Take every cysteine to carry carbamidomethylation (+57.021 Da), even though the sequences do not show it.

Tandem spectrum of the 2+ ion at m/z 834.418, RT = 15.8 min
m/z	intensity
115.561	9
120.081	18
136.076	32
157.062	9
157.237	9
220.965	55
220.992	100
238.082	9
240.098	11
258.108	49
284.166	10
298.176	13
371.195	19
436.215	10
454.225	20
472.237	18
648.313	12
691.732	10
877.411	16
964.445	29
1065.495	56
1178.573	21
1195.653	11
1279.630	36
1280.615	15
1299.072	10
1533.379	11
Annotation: imm Y (136.08), b2-H2O (157.06), b3-H2O (258.11), y2 (284.17), b4-H2O (371.20), b5-H2O (472.24), y5 (648.31), y7 (877.41), y8 (964.45), y9 (1065.50), y10 (1178.57), y11 (1279.63)
Putative IDs: {"SSTLTLTSTQYNSHK": "high"}
Mods: none
Share of listed intensity explained: 50%
Bond coverage: 7 of 14
Measured neutral mass: 1666.821 Da

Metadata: Species: Toxoplasma gondii RH. Recorded for this sample: strain: RH TIR1; material: tachyzoites grown in human foreskin fibroblasts; genotype: VMP1 auxin-inducible degron, HA-tagged; treatment: no auxin (IAA); time: 48 h post-infection; extract: anti-HA immunoprecipitate. Digestion enzyme: trypsin. Acquired on Q Exactive HF with HCD.